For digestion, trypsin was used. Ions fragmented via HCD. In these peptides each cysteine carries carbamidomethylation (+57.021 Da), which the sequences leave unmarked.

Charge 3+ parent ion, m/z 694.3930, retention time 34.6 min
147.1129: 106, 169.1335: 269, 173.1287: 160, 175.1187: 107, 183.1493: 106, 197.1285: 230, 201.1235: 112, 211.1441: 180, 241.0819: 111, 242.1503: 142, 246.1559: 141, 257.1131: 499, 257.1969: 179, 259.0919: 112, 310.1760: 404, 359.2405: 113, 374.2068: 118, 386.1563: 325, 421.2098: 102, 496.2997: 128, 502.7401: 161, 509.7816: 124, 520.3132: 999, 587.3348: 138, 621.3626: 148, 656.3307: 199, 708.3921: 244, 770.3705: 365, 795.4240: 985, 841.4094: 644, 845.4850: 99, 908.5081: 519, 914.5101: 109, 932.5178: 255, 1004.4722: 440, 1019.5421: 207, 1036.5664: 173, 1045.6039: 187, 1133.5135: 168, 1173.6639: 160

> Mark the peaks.
ion	m/z
y1	147.1129
internal-PV-CO	169.1335
internal-SL-CO	173.1287
internal-PL-CO	183.1493
internal-PV	197.1285
internal-SL	201.1235
internal-PL	211.1441
internal-LQ	242.1503
b2	257.1969
y2	310.1760
internal-PLY	374.2068
y9-H2O 2+	509.7816
y4	520.3132
b11 2+	587.3348
y5	621.3626
y6	708.3921
y7	795.4240
b8	845.4850
y8	908.5081
b9-H2O	914.5101
b9	932.5178
y9-NH3	1019.5421
y9	1036.5664
b10	1045.6039
b11	1173.6639

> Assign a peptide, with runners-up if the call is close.
KKPVAGTYSLQISSTPLYK
Reliability: 0.99

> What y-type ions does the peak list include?
y1, y2, y4, y5, y6, y7, y8 and y9.

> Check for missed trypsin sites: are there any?
The missed-cleavage count is 1, with no cut after K1.

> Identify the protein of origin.
Fibrillin-1 (FBN1, P35555), residues 2820 to 2838.